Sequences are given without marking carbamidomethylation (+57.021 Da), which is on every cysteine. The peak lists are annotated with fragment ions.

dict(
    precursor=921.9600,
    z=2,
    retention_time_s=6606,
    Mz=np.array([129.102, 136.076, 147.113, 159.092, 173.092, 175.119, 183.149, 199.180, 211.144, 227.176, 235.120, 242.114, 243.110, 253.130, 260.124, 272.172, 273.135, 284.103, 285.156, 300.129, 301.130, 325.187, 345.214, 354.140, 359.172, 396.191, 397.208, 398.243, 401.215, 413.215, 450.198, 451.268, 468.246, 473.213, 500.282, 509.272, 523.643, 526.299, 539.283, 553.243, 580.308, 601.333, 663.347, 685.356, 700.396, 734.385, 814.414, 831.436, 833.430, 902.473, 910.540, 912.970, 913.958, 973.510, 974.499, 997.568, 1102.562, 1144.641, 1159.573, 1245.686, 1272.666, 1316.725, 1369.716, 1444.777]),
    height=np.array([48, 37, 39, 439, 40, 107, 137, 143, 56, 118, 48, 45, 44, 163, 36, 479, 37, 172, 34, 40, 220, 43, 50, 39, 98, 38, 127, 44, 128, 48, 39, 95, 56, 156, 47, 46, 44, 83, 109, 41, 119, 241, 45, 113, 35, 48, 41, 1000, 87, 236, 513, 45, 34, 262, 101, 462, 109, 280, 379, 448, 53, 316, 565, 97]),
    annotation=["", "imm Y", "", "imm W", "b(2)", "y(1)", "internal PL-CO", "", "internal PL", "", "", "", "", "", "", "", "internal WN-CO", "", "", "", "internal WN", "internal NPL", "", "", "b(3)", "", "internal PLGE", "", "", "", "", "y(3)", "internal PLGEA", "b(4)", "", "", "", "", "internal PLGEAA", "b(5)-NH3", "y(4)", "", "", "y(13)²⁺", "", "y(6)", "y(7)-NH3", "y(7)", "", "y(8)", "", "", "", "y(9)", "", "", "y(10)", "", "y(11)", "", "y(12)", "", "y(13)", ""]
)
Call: TAWNPLGEAAPPGELYR selected as M+1
Estimated confidence: 85%
Elemental formula: C84H124N22O25 | Theoretical neutral mass: 1840.9108 Da | Intensity explained: 50% | Protein's organism: Homo sapiens | Order not shown by the fragments: T1-A2, P12-G13, L15-Y16

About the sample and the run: The sample comes from Homo sapiens. Conditions of this sample: material: cord blood-derived erythroid cells; fraction: SCX fraction 2; method: Q Exactive, label-free. Proteins were digested with trypsin. MS2 fragmentation method: HCD.